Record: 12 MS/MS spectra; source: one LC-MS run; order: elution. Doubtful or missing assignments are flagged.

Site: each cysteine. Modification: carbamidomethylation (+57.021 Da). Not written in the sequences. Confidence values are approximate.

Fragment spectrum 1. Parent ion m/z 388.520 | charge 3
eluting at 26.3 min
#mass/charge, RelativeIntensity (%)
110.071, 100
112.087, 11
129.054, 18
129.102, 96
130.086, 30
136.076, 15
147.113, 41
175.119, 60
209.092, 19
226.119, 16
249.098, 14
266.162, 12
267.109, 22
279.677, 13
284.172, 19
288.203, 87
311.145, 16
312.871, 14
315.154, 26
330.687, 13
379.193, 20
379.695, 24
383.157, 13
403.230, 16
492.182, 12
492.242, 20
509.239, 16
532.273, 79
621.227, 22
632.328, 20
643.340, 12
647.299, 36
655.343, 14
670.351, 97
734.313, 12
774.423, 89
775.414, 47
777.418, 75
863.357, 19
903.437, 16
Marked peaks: y(1) 147.113, y(2) 284.172, y(5) 655.343, y(1)-H2O 129.102, y(1)-NH3 130.086, y(2)-H2O 266.162, y(7)-H2O 903.437, y(8)-H2O²⁺ 509.239, b(4)-NH3 492.182, b(5)-NH3 621.227, b(6)-NH3 734.313, b(7)-NH3 863.357, Imm-H 110.071
Plausible peptides: {"QNEHELEHK": 0.85, "none of these": 0.15}
Intensity explained: 31% | Cleavages seen: 3 of 8 | Stretches of unproven order: Q1-H4, E5-E7

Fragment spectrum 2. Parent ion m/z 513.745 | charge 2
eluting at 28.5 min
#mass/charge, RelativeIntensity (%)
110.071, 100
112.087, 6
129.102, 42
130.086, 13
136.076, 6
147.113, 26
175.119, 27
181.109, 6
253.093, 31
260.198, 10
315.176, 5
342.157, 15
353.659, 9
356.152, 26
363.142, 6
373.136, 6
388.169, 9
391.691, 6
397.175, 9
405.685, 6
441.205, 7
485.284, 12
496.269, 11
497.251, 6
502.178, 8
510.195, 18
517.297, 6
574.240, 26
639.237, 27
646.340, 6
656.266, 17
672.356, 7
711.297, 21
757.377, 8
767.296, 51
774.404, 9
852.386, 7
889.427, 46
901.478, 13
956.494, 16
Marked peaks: no ion series assigned
Plausible peptides: unknown

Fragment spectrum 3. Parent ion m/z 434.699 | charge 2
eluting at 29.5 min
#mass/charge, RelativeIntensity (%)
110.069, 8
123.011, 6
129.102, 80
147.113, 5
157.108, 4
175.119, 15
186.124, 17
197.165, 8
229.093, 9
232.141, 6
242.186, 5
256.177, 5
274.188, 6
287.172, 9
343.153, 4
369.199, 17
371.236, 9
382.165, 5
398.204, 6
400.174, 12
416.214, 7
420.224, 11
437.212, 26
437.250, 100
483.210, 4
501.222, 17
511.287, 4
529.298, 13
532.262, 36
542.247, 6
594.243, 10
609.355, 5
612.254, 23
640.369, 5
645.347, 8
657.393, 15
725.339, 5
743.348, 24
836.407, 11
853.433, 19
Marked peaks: no ion series assigned
Plausible peptides: no confident match

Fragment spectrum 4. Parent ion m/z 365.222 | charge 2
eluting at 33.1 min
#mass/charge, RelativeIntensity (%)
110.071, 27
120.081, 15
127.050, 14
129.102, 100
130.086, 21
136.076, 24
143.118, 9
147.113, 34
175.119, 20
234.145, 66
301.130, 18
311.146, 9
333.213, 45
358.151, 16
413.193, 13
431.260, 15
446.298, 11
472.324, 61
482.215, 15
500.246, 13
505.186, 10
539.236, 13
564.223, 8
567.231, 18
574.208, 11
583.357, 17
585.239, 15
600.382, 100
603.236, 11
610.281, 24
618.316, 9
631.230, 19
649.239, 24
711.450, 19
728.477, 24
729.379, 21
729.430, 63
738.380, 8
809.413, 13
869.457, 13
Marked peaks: no ion series assigned
Plausible peptides: not identified
Seems to contain ions of: YHGM[+15.9949]SGIVSK, charge 3, m/z 365.51; its peaks: y(1) 147.113, y(2) 234.145, b(2) 301.130, y(3) 333.213, b(3) 358.151, y(4) 446.298, b(4) 505.186, b(6) 649.239

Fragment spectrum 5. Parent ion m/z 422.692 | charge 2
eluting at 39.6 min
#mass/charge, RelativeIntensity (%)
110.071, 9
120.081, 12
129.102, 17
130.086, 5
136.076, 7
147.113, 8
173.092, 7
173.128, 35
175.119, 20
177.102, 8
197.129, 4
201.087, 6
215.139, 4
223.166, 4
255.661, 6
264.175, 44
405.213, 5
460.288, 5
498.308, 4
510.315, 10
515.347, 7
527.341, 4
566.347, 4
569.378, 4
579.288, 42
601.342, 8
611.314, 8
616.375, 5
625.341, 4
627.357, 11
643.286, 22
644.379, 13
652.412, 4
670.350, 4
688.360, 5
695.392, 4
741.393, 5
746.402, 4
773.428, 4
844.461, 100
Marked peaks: no ion series assigned
Plausible peptides: unidentified

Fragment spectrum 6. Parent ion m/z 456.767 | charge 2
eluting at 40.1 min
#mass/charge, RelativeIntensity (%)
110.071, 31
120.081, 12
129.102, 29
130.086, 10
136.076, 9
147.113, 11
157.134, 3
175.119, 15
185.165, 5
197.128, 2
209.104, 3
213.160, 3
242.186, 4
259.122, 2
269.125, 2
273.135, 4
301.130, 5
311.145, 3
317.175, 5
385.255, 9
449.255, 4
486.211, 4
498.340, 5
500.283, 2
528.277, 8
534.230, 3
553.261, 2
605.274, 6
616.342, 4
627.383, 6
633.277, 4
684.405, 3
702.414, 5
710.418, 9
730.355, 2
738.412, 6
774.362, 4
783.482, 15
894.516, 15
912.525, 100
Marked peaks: y(1) 175.119, y(3) 385.255, y(4) 498.340, y(5) 627.383, y(6) 783.482, b(4) 528.277, b(6) 738.412, b(2)-NH3 269.125, a(4) 500.283, a(6) 710.418, precursor 912.525
Plausible peptides: {"EREIPIR": 0.90}
Intensity explained: 47% | Cleavages seen: 5 of 6 | Stretches of unproven order: P5-I6

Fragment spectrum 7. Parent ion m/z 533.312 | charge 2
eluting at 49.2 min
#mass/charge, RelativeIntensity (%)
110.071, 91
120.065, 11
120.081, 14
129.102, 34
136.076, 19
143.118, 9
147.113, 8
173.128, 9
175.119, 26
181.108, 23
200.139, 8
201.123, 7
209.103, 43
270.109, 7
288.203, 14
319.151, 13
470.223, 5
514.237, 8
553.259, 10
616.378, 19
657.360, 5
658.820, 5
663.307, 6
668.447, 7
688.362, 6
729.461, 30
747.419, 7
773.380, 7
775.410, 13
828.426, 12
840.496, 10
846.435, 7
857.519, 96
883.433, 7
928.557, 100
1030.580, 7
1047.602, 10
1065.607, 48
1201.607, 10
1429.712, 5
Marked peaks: no ion series assigned
Plausible peptides: unknown

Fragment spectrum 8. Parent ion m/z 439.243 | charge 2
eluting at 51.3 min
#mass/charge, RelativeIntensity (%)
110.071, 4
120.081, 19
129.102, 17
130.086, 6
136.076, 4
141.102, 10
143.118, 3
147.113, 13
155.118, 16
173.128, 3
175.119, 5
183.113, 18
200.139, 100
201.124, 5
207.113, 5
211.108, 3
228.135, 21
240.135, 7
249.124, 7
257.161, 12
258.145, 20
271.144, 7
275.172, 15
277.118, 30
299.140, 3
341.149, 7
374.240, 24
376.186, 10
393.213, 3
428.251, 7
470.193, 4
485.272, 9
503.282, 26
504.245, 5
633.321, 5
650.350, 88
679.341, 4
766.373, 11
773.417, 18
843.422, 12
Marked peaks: y(1) 147.113, y(2) 275.172, y(3) 374.240, y(4) 503.282, y(5) 650.350, b(2) 228.135, b(4) 504.245, y(1)-H2O 129.102, y(1)-NH3 130.086, y(2)-H2O 257.161, y(2)-NH3 258.145, y(4)-H2O 485.272, y(5)-NH3 633.321, b(2)-NH3 211.108, a(2) 200.139, int FE-CO 249.124, int FE 277.118, int FEV 376.186, Imm-F 120.081
Plausible peptides: {"NIFEVQK": 0.90}
Intensity explained: 73% | Cleavages seen: 5 of 6 | Stretches of unproven order: N1-I2

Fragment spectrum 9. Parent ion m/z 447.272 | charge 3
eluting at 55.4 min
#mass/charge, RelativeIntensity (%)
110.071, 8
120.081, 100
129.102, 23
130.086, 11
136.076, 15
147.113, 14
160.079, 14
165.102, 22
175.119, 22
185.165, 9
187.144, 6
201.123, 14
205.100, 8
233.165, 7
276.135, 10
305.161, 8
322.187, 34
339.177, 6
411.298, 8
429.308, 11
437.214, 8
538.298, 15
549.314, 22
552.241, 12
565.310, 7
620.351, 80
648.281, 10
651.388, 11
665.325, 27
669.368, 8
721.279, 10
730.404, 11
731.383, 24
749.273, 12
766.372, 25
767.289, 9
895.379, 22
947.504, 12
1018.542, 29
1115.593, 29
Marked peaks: no ion series assigned
Plausible peptides: not identified

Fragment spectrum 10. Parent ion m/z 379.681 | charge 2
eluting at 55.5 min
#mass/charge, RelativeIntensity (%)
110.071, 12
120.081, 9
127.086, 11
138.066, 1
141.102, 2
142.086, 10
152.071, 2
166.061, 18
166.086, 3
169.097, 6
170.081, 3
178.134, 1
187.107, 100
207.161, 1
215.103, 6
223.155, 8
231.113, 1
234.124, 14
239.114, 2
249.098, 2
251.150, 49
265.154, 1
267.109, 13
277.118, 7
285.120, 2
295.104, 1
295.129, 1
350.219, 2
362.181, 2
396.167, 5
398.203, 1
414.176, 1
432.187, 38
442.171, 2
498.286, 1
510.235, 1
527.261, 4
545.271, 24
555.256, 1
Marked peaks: no ion series assigned
Plausible peptides: unknown

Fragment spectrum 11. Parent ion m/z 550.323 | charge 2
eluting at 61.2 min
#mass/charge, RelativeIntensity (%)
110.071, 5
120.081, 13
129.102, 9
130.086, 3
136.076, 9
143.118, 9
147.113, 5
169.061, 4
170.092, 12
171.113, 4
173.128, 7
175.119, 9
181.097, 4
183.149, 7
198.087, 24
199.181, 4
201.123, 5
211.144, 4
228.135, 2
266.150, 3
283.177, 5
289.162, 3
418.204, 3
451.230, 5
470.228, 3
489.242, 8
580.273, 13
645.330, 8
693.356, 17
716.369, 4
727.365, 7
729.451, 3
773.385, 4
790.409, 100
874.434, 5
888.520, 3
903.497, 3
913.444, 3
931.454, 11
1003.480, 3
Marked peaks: y(1) 147.113, y(6) 729.451, y(1)-H2O 129.102, y(1)-NH3 130.086
Plausible peptides: {"EQLLQVLEK": 0.40, "none of these": 0.60}

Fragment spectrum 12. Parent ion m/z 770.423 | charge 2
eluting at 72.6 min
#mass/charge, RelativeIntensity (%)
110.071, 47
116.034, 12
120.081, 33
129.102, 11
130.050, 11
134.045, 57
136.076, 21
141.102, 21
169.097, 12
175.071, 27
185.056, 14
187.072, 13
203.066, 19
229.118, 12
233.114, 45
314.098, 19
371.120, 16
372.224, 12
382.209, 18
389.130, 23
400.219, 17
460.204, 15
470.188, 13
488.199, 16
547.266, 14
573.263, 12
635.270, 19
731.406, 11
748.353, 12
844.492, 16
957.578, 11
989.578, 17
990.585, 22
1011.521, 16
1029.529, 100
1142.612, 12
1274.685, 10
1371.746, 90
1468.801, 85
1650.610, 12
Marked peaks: no ion series assigned
Plausible peptides: no reliable match

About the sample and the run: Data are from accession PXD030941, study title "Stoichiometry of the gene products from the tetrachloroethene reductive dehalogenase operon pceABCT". The digesting enzyme was trypsin. The peptides were measured on Orbitrap Exploris 480.